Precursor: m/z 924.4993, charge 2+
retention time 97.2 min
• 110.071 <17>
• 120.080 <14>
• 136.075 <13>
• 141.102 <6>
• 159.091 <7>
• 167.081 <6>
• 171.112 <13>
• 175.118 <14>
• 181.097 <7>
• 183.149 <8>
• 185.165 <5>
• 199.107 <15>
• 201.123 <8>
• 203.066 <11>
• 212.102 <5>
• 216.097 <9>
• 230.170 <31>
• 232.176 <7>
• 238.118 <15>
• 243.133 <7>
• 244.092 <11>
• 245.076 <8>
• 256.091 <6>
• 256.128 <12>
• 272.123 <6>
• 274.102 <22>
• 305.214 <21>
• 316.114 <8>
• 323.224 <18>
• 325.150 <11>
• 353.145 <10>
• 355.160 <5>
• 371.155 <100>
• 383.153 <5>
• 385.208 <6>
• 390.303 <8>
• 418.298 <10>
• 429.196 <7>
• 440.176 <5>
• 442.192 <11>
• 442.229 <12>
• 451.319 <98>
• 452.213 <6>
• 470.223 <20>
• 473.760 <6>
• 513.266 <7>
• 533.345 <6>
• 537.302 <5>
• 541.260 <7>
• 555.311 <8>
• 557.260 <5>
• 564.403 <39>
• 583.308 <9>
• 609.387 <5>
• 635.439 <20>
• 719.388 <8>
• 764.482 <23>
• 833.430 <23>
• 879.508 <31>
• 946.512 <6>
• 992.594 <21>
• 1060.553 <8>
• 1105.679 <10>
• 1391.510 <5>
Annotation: 451.319 -> y1 +K[+304.2071]; 564.403 -> y2 +L; 635.439 -> y3 +A; 764.482 -> y4 +E; 879.508 -> y5 +D; 992.594 -> y6 +L; 1105.679 -> y7 +L; 203.066 -> b2 +SD; 274.102 -> b3 +A; 371.155 -> b4 +P; 256.091 -> b3-H2O; 353.145 -> b4-H2O; 171.112 -> PT-CO internal; 181.097 -> PT-H2O internal; 199.107 -> PT internal; 238.118 -> PTG-H2O internal; 245.076 -> DE internal; 256.128 -> PTG internal; 272.123 -> GDV internal; 316.114 -> DEA internal; 385.208 -> GDVL internal; 429.196 -> LDEA internal; 470.223 -> PTGDV internal; 583.308 -> PTGDVL internal; 305.214 -> whole tag
Peptide call: SDAPTGDVLLDEALK[+304.2071]
Certainty: high
Mods: a TMTpro tag on K15
Chemical formula: C74[13C]7H135N17[15N]2O29
Explained intensity: 60%
Protein's organism: Mus musculus
Stretches of unproven order: S1-D2, T5-V8

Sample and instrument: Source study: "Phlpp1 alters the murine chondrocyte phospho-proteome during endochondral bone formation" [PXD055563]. Sample species: Mus musculus. Sample conditions: material: chondrocytes; extract: total protein (unenriched); fraction: 10. Digest: trypsin. Source instrument: Orbitrap Fusion Lumos.